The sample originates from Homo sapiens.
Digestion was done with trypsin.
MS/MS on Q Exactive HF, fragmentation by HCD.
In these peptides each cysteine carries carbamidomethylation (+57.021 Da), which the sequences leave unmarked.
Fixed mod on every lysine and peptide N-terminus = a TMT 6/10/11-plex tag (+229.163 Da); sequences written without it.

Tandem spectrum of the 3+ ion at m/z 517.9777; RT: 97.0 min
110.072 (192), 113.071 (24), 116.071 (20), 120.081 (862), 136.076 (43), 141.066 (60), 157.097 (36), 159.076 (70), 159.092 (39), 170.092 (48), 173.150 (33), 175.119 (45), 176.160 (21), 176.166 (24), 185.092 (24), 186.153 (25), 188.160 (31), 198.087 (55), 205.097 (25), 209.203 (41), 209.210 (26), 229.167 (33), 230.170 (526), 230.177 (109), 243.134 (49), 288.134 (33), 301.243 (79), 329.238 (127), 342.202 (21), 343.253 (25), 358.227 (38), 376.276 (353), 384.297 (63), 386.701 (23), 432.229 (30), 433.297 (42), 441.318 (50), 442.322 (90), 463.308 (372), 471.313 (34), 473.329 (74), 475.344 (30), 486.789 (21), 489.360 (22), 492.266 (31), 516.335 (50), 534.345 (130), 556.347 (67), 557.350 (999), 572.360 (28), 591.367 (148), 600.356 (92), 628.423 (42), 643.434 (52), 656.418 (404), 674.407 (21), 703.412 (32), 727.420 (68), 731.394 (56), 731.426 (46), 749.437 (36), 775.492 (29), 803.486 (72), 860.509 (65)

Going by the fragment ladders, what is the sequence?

The precursor ion (m/z 517.9777, charge 3+) has a neutral mass of 1550.911 Da.

From a start of water plus a proton (19.018), the y ions read from the C-terminal end:
y1 376.276: +357.258 = K(+229.16)
y2 463.308: +87.032 = S
y3 534.345: +71.037 = A
y4 591.367: +57.022 = G
y6 749.437: +158.070 = a gap that may be A + S, or G + T (this step gives no order)
Subtracting the last y ion from MH+: 802.48 = an unassigned stretch

b series read N-terminus first; origin at a proton (1.007):
b1 329.238: +328.231 = V with the terminal +229.16
b2 442.322: +113.084 = L/I
b3 557.350: +115.028 = D
b4 656.418: +99.068 = V
b5 803.486: +147.068 = F
b6 860.509: +57.023 = G

Between the cleavages of b 860.509 and y 591.367, by the precursor mass: 101.05 = T

Sequence matched: VLDVFGTGASK (theoretical mass 1550.907 Da). Caveat: nothing in these steps tells L from I.

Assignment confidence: 99%
Labelled peaks: imm(F) 120.081, int GT-H2O 141.066, int GT 159.076, int FG 205.097, intact tag 230.170, a1 301.243, b1 329.238, y1 376.276, b2 442.322, y2 463.308, y3-H2O 516.335, y3 534.345, b3 557.350, y4 591.367, a4 628.423, b4 656.418, y5-H2O 674.407, y6-H2O 731.426, y6 749.437, a5 775.492, b5 803.486, b6 860.509